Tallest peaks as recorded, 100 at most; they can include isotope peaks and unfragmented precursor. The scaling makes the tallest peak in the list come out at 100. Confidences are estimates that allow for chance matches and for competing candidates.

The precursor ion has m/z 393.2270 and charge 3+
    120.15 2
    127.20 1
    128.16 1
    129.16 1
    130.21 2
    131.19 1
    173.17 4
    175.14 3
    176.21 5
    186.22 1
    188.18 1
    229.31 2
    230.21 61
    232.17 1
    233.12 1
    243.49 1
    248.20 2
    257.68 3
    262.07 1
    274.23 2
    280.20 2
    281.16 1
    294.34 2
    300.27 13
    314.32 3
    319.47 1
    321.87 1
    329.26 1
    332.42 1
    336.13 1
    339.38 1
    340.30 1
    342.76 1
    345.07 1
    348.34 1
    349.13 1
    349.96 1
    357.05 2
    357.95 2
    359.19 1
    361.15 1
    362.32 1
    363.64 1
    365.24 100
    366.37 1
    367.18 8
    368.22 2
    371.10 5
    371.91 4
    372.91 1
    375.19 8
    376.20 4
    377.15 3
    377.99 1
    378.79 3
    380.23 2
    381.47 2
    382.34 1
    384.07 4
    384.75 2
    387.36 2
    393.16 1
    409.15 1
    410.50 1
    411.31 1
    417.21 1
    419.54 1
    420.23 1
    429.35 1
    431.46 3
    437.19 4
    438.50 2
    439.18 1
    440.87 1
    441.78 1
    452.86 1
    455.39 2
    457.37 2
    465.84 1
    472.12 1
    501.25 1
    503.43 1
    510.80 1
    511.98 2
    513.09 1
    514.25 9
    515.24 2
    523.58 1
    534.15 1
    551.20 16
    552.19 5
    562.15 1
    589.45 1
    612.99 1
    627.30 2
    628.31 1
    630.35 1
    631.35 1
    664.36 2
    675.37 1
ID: [TMT6plex]-HFINYVR [very likely, 90%]
Chemical formula: C53[13C]4H85N14[15N]O12 | Precursor error: -1.3 ppm | Intensity explained: 17% | Backbone bonds with an ion: 5 of 6 | Protein match: E3 ubiquitin-protein ligase UBR3 (Ubr3, Q5U430) | Protein's organism: Mus musculus | Neutral mass: 1176.659 Da
Assignments: 120.15 (immonium F) | 175.14 (y1) | 257.68 (b2²⁺) | 314.32 (b3²⁺) | 367.18 (b1) | 368.22 (b1 M+1) | 371.10 (b4²⁺) | 437.19 (y3) | 514.25 (b2) | 515.24 (b2 M+1) | 551.20 (y4) | 552.19 (y4 M+1)

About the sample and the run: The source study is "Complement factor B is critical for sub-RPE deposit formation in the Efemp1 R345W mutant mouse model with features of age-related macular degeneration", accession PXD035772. The sample comes from Mus musculus. Peptides were produced with trypsin as the protease. Note that the data were acquired on Orbitrap Fusion Lumos with CID fragmentation. Fragment tolerance: 0.5 m/z.